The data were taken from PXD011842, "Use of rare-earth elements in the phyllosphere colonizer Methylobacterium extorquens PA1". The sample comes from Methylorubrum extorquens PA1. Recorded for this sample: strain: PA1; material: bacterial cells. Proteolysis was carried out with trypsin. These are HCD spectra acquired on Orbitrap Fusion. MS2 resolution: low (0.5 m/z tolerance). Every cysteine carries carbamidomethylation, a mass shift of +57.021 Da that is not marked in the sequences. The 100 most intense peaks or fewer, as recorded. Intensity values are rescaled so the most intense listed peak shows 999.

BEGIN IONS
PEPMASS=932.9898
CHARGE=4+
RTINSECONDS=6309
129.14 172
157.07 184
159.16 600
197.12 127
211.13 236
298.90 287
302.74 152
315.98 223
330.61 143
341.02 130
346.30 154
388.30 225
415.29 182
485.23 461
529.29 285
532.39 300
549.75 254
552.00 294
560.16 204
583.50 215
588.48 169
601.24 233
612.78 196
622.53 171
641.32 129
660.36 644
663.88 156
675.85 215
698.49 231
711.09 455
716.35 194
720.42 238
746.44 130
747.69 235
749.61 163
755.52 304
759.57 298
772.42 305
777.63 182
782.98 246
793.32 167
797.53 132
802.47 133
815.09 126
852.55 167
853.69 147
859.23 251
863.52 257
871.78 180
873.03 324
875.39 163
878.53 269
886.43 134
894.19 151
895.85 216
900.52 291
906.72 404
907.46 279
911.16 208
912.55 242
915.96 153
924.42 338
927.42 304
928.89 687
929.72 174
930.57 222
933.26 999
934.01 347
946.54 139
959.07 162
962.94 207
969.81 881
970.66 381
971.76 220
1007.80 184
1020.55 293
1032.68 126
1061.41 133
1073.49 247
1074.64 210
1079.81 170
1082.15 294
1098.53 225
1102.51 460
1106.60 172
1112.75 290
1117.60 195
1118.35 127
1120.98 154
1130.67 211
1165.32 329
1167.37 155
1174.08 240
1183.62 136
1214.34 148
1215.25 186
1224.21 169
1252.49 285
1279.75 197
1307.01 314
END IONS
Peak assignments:
ion	m/z
y4	532.39
y5 +Q	660.36
y6 +V	759.57
y8 +PI	969.81
y9 +E	1098.53
b9-H2O	863.52
b23-H2O++	1214.34
precursor-H2O++++	928.89
immonium W	159.16
y8 isotope	970.66
Best candidate: EGGALRLPSGKPIEFEFLDSDSVWEPIVQPFIR
Confidence in the match: 0.90
Modifications: none
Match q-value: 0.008
Protein match: ABC transporter substrate-binding protein (KEC54_01465, A0AAX3WG59)
Protein's organism: Methylorubrum extorquens
Measured neutral mass: 3727.930 Da